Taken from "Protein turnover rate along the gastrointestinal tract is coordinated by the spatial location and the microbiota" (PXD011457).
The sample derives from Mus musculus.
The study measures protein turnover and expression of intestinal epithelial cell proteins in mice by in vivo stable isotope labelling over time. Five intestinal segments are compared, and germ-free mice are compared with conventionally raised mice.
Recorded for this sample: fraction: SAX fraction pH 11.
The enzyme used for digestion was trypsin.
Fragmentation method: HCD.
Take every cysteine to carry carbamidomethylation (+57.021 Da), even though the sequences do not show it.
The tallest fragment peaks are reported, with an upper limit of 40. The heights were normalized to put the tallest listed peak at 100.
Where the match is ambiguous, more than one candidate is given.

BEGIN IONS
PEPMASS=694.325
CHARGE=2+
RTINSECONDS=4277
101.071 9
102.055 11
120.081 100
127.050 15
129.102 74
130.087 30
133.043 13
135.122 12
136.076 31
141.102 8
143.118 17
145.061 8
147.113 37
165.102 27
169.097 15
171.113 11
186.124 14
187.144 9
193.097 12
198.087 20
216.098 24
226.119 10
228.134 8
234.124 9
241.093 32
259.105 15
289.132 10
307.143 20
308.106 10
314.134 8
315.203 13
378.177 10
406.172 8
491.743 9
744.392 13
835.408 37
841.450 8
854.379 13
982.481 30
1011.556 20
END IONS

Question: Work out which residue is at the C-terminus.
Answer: Lysine, i.e. K.

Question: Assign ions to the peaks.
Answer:
| m/z | ion |
|---|---|
| 147.11 | y1 +K |
| 307.14 | y2 +C |
| 835.41 | y7 |
| 982.48 | y8 +F |
| 491.74 | y8++ |
| 145.06 | b1 +(+43.01)-T |
| 259.11 | b2 +N |
| 406.17 | b3 +F |
| 129.10 | y1-H2O |
| 130.09 | y1-NH3 |
| 289.13 | y2-H2O |
| 241.09 | b2-H2O |
| 378.18 | a3 |
| 120.08 | imm F |
| 133.04 | imm C(cam) |

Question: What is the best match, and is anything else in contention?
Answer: (+43.01)-TNFFGTRDVCK (very likely, 90%)

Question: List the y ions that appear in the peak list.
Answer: y1, y2, y7 and y8.

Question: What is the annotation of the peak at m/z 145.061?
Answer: m/z 145.061 is labelled b1, which refers to the first residue (T), charge 1+.

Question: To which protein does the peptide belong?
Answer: Carbonyl reductase [NADPH] 1 (Cbr1, P48758), residues 113 to 123; the same sequence is also encoded elsewhere (other genes: 1).